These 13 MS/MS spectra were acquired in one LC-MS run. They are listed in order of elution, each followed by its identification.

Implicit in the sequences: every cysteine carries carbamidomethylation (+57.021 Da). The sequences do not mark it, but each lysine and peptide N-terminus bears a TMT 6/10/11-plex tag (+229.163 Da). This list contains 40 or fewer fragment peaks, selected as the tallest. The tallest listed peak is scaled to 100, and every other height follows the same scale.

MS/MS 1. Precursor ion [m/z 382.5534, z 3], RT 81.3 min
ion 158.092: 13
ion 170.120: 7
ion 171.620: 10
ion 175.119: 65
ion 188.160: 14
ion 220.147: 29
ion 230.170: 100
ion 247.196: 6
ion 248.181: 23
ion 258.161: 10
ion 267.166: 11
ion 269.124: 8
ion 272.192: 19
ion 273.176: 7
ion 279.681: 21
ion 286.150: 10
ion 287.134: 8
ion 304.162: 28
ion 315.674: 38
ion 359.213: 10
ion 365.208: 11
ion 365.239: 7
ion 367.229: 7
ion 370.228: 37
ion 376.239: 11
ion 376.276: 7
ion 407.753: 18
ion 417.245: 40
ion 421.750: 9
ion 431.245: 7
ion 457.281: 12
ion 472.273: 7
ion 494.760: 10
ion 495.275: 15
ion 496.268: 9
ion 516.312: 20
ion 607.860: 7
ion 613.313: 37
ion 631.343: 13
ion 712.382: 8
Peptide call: ERDVLER
Assignment confidence: confident, 99%
Other candidates: none in contention
Mods: only the fixed ones | Calculated mass: 1144.6403 Da | Error: -1.7 ppm
What each peak is:
mz,ion
158.092,y1-NH3
175.119,y1
230.170,tag ion
258.161,b2++
286.150,y2-H2O
287.134,y2-NH3
304.162,y2
315.674,b3++
359.213,b1
365.208,b4++
417.245,y3
421.750,b5++
516.312,y4
613.313,b3-NH3
631.343,y5
712.382,b4-NH3

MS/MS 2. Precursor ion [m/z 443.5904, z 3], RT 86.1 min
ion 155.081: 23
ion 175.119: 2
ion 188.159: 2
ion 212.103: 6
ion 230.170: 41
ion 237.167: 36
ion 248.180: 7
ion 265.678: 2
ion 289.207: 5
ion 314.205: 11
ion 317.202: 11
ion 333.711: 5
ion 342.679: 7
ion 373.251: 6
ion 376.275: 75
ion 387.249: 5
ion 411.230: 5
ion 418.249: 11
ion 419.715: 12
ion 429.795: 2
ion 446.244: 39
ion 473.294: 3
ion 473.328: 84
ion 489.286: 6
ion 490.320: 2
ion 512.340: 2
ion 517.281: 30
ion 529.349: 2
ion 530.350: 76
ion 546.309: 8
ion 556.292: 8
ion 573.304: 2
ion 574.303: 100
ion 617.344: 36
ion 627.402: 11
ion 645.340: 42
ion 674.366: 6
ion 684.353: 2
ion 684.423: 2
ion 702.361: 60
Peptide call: SEAGAGPGPK
Assignment confidence: confident, 99%
Other candidates: none in contention
Mods: only the fixed ones | Calculated mass: 1327.7502 Da | Error: -0.6 ppm
What each peak is:
mz,ion
155.081,GP internal
212.103,GPG internal
230.170,tag ion
237.167,y2++
265.678,y3++
289.207,a1
314.205,y4++
317.202,b1
376.275,y1
418.249,a2
446.244,b2
473.328,y2
489.286,a3
512.340,y3-H2O
517.281,b3
530.350,y3
546.309,a4
556.292,b4-H2O
574.303,b4
617.344,a5
627.402,y4
645.340,b5
674.366,a6
684.353,b6-H2O
684.423,y5
702.361,b6

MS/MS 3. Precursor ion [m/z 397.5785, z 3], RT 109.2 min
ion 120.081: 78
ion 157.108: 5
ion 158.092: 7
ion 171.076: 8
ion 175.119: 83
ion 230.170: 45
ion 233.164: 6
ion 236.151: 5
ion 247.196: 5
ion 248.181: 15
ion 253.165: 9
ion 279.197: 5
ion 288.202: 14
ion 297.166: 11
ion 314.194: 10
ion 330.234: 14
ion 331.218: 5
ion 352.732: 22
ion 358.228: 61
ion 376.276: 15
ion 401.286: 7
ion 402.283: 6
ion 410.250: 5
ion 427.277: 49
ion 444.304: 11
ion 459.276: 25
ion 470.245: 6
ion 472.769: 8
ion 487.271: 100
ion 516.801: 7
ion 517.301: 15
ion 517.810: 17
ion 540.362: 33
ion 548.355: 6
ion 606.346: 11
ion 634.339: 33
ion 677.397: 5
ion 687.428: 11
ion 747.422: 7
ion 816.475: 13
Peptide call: QEFLLRR
Assignment confidence: fairly confident, 95%
Other candidates: none in contention
Mods: only the fixed ones | Calculated mass: 1189.7134 Da | Error: +0.2 ppm
What each peak is:
mz,ion
120.081,immonium F
157.108,y1-H2O
158.092,y1-NH3
175.119,y1
230.170,tag ion
279.197,y4++
314.194,y2-NH3
330.234,a1
331.218,y2
352.732,y5++
358.228,b1
427.277,y3-NH3
444.304,y3
459.276,a2
470.245,b2-NH3
487.271,b2
540.362,y4-NH3
606.346,a3
634.339,b3
687.428,y5-NH3
747.422,b4
816.475,y6-NH3

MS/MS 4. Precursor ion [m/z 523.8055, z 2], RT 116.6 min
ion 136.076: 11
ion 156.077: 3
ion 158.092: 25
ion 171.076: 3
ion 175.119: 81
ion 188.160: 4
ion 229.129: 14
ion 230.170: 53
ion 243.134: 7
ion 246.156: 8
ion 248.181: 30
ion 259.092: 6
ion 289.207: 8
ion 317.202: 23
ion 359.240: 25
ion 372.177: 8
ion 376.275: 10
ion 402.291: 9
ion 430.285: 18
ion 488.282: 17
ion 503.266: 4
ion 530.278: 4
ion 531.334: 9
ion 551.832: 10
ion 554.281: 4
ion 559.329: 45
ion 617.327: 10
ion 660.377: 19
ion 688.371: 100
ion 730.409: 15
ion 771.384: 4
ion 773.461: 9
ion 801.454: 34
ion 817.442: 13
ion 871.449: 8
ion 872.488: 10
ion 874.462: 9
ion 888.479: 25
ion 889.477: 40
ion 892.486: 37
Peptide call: SIEELAR
Assignment confidence: confident, 99%
Other candidates: none in contention
Mods: only the fixed ones | Calculated mass: 1045.5971 Da | Error: -0.6 ppm
What each peak is:
mz,ion
158.092,y1-NH3
175.119,y1
229.129,y2-NH3
230.170,tag ion
243.134,IE internal
246.156,y2
259.092,EE internal
289.207,a1
317.202,b1
359.240,y3
372.177,IEE internal
402.291,a2
430.285,b2
488.282,y4
531.334,a3
559.329,b3
617.327,y5
660.377,a4
688.371,b4
730.409,y6
773.461,a5
801.454,b5
872.488,b6

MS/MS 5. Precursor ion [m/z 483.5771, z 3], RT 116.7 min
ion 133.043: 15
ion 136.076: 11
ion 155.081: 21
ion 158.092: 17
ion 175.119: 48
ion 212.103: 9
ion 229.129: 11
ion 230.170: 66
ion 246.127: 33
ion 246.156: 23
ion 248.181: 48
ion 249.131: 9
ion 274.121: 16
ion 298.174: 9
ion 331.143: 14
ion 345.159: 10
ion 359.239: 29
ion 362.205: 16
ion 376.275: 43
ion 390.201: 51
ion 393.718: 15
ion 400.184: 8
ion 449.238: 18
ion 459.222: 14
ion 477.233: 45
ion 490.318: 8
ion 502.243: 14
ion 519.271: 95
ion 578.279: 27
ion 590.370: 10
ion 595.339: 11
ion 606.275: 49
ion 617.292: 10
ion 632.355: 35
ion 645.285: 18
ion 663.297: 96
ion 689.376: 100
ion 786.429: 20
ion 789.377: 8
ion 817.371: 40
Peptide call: CSEGPGLCLAR
Assignment confidence: confident, 99%
Other candidates: none in contention
Mods: only the fixed ones | Calculated mass: 1447.7115 Da | Error: -1.4 ppm
What each peak is:
mz,ion
133.043,immonium C(cam)
155.081,GP internal
158.092,y1-NH3
175.119,y1
212.103,GPG internal
229.129,y2-NH3
230.170,tag ion
246.127,LC-CO internal
246.156,y2
274.121,LC internal
331.143,GLC internal
345.159,CLA internal
359.239,y3
362.205,a1
390.201,b1
393.718,y7++
449.238,a2
459.222,b2-H2O
477.233,b2
502.243,y4-NH3
519.271,y4
578.279,a3
606.275,b3
632.355,y5
645.285,b4-H2O
663.297,b4
689.376,y6
786.429,y7
789.377,a6
817.371,b6

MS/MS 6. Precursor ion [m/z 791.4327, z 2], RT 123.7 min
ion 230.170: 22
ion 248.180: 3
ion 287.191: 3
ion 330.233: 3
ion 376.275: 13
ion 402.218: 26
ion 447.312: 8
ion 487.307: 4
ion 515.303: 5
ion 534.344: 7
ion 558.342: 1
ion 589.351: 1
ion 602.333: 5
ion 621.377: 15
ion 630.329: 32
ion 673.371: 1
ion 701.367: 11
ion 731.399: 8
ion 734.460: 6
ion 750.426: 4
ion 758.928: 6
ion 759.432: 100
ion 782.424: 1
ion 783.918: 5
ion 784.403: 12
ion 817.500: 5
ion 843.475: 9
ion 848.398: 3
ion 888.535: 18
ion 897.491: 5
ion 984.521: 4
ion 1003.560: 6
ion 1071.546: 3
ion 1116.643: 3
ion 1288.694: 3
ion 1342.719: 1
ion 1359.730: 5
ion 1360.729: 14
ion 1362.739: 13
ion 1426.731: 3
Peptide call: GDIDAM[+15.9949]ISSAK
Assignment confidence: confident, 99%
Other candidates: none in contention
Mods: oxidation on M6 | Calculated mass: 1580.8486 Da | Error: +1.4 ppm
What each peak is:
mz,ion
230.170,tag ion
287.191,b1
376.275,y1
402.218,b2
447.312,y2
487.307,a3
515.303,b3
534.344,y3
602.333,a4
621.377,y4
630.329,b4
673.371,a5
701.367,b5
734.460,y5
759.432,prec-CH4SO++
782.424,prec-H2O++
784.403,b6-CH4SO
817.500,y6-CH4SO
848.398,b6
888.535,y7-CH4SO
897.491,b7-CH4SO
984.521,b8-CH4SO
1003.560,y8-CH4SO
1071.546,b9-CH4SO
1116.643,y9-CH4SO

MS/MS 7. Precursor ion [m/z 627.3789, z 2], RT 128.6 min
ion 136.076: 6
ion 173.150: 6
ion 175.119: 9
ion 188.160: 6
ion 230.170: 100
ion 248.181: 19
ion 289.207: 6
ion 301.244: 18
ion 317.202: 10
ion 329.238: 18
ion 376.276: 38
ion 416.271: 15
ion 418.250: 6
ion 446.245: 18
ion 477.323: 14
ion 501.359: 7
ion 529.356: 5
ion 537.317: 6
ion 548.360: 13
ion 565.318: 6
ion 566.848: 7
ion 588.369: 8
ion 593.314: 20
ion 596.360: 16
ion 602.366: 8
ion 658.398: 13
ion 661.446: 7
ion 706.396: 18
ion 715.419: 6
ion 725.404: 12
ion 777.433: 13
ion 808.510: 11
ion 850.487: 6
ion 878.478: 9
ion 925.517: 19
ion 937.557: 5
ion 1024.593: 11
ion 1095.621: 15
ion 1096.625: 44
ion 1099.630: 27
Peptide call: SEFLATK
Assignment confidence: confident, 99%
Other candidates: none in contention
Mods: only the fixed ones | Calculated mass: 1252.7433 Da | Error: -0.0 ppm
What each peak is:
mz,ion
230.170,tag ion
289.207,a1
317.202,b1
376.276,y1
418.250,a2
446.245,b2
477.323,y2
548.360,y3
565.318,a3
593.314,b3
661.446,y4
706.396,b4
777.433,b5
808.510,y5
850.487,a6
878.478,b6
937.557,y6

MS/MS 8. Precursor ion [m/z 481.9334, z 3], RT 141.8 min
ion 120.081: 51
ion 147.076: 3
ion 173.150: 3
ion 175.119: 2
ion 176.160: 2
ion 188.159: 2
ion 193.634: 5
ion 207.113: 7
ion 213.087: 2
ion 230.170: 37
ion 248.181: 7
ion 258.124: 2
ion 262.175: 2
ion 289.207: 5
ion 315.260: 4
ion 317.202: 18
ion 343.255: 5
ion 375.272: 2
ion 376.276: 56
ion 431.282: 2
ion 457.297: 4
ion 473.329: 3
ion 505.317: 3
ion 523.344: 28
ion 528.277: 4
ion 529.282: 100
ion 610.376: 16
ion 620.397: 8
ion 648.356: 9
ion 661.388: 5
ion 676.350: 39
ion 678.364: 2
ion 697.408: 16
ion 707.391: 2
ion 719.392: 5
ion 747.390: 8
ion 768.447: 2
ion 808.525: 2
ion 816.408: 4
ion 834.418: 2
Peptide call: SPDFASSFK
Assignment confidence: confident, 99%
Other candidates: none in contention
Mods: only the fixed ones | Calculated mass: 1442.7811 Da | Error: -1.9 ppm
What each peak is:
mz,ion
120.081,immonium F
213.087,PD internal
230.170,tag ion
262.175,y2++
289.207,a1
317.202,b1
376.276,y1
523.344,y2
529.282,b3
610.376,y3
648.356,a4
676.350,b4
697.408,y4
719.392,a5
747.390,b5
768.447,y5
816.408,b6-H2O
834.418,b6

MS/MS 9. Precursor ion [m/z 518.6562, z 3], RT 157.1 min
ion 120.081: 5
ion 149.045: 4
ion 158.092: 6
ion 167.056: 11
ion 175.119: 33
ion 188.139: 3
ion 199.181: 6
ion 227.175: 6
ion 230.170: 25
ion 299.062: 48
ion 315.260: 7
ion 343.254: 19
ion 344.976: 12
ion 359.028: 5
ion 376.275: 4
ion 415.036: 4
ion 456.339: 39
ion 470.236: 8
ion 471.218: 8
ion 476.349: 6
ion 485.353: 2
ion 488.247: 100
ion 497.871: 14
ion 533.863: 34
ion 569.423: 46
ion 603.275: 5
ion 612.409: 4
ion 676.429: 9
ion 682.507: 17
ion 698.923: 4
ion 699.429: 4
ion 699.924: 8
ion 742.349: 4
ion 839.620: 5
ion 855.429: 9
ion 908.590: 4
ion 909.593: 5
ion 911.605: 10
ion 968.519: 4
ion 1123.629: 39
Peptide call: LLLILRDPSER
Assignment confidence: confident, 99%
Other candidates: none in contention
Mods: only the fixed ones | Calculated mass: 1552.9504 Da | Error: -2.3 ppm
What each peak is:
mz,ion
158.092,y1-NH3
175.119,y1
199.181,LL-CO internal
227.175,LL internal
230.170,tag ion
315.260,a1
343.254,b1
456.339,b2
470.236,y4-H2O
471.218,y4-NH3
476.349,b6++
488.247,y4
533.863,b7++
569.423,b3
603.275,y5
682.507,b4
742.349,y6-NH3
855.429,y7-NH3
968.519,y8-NH3

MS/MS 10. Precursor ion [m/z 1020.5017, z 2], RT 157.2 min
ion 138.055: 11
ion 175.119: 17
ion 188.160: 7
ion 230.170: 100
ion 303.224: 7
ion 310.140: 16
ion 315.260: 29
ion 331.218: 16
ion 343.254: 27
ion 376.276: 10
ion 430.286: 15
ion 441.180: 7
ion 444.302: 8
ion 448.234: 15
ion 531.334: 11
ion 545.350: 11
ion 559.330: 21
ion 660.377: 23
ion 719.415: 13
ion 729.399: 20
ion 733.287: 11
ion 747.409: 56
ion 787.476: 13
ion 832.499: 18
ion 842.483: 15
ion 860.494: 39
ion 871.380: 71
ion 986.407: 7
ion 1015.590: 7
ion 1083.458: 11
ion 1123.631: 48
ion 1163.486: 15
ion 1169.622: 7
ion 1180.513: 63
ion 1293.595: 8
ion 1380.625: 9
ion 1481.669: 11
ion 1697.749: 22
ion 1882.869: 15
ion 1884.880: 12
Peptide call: ISETSLPPDMYECLR
Assignment confidence: confident, 99%
Other candidates: none in contention
Mods: only the fixed ones | Calculated mass: 2038.9907 Da | Error: -0.9 ppm
What each peak is:
mz,ion
175.119,y1
230.170,tag ion
310.140,PPD internal
315.260,a1
343.254,b1
430.286,b2
441.180,PPDM internal
448.234,y3
531.334,a3
559.330,b3
660.377,b4
719.415,a5
729.399,b5-H2O
733.287,PPDMYE internal
747.409,b5
832.499,a6
842.483,b6-H2O
860.494,b6
871.380,y6
986.407,y7
1083.458,y8
1163.486,y9-NH3
1169.622,b9
1180.513,y9
1293.595,y10
1380.625,y11
1481.669,y12
1697.749,y14

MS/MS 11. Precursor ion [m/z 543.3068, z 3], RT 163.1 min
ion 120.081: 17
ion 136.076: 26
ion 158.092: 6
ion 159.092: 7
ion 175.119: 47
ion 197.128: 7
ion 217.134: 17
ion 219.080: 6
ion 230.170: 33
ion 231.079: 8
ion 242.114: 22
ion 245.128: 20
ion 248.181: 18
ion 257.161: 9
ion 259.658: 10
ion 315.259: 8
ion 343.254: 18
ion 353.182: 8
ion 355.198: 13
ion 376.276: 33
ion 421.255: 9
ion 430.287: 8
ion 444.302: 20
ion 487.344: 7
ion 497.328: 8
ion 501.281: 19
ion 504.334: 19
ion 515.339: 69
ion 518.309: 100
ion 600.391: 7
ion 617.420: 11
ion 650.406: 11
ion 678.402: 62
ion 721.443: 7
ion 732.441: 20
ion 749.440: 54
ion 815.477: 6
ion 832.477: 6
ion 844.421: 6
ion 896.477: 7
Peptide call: LTAYAM[+15.9949]TIPFVR
Assignment confidence: confident, 99%
Other candidates: none in contention
Mods: oxidation on M6 | Calculated mass: 1626.9006 Da | Error: -1.3 ppm
What each peak is:
mz,ion
120.081,immonium F
136.076,immonium Y
158.092,y1-NH3
175.119,y1
217.134,PF-CO internal
219.080,AM[+15.9949] internal
230.170,tag ion
245.128,PF internal
257.161,y2-NH3
259.658,y4++
315.259,a1
343.254,b1
421.255,y3
444.302,b2
487.344,a3
497.328,b3-H2O
501.281,y4-NH3
515.339,b3
518.309,y4
650.406,a4
678.402,b4
721.443,a5
732.441,y6
749.440,b5
815.477,y7-CH4SO
832.477,b6-CH4SO
896.477,b6

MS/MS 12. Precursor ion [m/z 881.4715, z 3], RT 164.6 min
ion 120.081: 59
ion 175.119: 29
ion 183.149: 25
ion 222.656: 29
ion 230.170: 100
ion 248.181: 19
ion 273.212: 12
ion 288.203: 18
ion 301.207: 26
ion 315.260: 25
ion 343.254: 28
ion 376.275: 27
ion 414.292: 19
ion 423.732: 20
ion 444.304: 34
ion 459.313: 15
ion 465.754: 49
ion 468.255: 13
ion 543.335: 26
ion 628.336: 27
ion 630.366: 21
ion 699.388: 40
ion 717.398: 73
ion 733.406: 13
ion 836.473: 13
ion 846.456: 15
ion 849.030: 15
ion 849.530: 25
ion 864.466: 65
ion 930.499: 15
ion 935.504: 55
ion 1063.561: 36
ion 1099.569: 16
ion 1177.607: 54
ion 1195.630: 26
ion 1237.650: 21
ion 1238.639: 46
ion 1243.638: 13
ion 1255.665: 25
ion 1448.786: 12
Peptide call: ALESSFAQNPLPLDEELDRLR
Assignment confidence: confident, 99%
Other candidates: none in contention
Mods: only the fixed ones | Calculated mass: 2641.3914 Da | Error: +0.5 ppm
What each peak is:
mz,ion
120.081,immonium F
175.119,y1
222.656,y3++
230.170,tag ion
273.212,a1
288.203,y2
301.207,b1
414.292,b2
444.304,y3
465.754,y7++
543.335,b3
628.336,y10++
630.366,b4
699.388,b5-H2O
717.398,b5
733.406,y12++
836.473,a6
846.456,b6-H2O
864.466,b6
930.499,y7
935.504,b7
1063.561,b8
1177.607,b9
1237.650,y10-H2O
1238.639,y10-NH3
1255.665,y10
1448.786,y12-NH3

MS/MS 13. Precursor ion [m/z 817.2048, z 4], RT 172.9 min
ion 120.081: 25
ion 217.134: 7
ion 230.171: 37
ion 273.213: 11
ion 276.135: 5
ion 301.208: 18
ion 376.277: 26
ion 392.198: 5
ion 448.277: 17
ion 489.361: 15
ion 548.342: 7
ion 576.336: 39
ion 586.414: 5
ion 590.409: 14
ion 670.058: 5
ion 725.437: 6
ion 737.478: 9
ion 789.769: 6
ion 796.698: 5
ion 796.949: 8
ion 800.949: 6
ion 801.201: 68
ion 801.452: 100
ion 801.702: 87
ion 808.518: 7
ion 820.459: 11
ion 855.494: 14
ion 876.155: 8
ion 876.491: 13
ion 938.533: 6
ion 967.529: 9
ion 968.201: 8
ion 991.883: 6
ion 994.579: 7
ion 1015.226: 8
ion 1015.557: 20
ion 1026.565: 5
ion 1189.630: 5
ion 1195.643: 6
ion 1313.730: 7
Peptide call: AFQPFFVELTM[+15.9949]PYSVIRGEAFTLK
Assignment confidence: fairly confident, 90%
Other candidates: none in contention
Mods: oxidation on M11 | Calculated mass: 3264.7663 Da | Error: +7.3 ppm
What each peak is:
mz,ion
120.081,immonium F
230.171,tag ion
273.213,a1
301.208,b1
376.277,y1
392.198,PFF internal
448.277,b2
489.361,y2
548.342,a3
576.336,b3
590.409,y3
725.437,y11++
737.478,y4
801.201,prec-CH4SO++++
801.452,prec-CH4SO++++ iso1
801.702,prec-CH4SO++++ iso2
808.518,y5
820.459,b5
855.494,y13++
967.529,b6
994.579,y7
1195.643,b8

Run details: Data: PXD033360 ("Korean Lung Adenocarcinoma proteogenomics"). Taxon: Homo sapiens. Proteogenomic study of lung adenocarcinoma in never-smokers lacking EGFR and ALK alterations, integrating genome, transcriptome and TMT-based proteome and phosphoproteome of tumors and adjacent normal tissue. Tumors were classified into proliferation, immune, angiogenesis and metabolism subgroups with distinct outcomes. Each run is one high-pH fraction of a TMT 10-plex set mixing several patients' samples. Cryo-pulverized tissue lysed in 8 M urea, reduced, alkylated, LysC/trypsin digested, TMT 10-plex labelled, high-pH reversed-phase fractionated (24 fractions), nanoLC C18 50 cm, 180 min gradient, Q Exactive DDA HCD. Digest: trypsin. Note that the data were acquired on Q Exactive with HCD fragmentation.